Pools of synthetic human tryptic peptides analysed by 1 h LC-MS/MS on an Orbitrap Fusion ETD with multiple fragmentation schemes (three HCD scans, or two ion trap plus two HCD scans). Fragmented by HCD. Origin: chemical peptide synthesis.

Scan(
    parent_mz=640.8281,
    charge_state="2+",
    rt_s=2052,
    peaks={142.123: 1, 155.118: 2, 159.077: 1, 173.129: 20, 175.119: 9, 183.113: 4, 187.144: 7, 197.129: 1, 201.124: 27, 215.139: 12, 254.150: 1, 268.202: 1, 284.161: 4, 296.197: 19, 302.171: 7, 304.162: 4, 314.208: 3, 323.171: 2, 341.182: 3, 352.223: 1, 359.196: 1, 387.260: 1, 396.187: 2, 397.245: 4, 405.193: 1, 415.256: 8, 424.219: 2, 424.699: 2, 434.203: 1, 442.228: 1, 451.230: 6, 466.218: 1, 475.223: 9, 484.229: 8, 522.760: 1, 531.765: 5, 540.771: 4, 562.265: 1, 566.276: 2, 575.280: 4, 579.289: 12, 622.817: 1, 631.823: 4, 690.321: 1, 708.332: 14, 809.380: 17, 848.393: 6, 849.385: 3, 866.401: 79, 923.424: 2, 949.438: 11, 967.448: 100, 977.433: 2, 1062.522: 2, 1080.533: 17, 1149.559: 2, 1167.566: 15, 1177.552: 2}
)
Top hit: LSITGTEQFER (prob. 99%)
PTMs: none | Elemental formula: C55H89N15O20 | Calculated monoisotopic mass: 1279.6408 Da | Mass error: +0.6 ppm | Explained intensity: 94% | Bond coverage: 10 of 10 | Stretches of unproven order: none
Fragment assignments: 159.077 internal TG | 173.129 a2 | 175.119 y1 | 183.113 b2-18 | 187.144 internal IT-28 | 197.129 internal IT-18 | 201.124 b2 | 215.139 internal IT | 284.161 internal SIT-18 | 296.197 b3-18 | 302.171 internal SIT | 304.162 y2 | 314.208 b3 | 387.260 a4 | 396.187 y6-18^2 | 397.245 b4-18 | 405.193 y6^2 | 415.256 b4 | 424.699 y7-18^2 | 434.203 y3-17 | 451.230 y3 | 475.223 y8-18^2 | 484.229 y8^2 | 531.765 y9-18^2 | 540.771 y9^2 | 562.265 y4-17 | 575.280 y10-18^2 | 579.289 y4 | 631.823 p-18^2 | 690.321 y5-18 | 708.332 y5 | 809.380 y6 | 848.393 y7-18 | 866.401 y7 | 949.438 y8-18 | 967.448 y8 | 1062.522 y9-18 | 1080.533 y9 | 1149.559 y10-18 | 1167.566 y10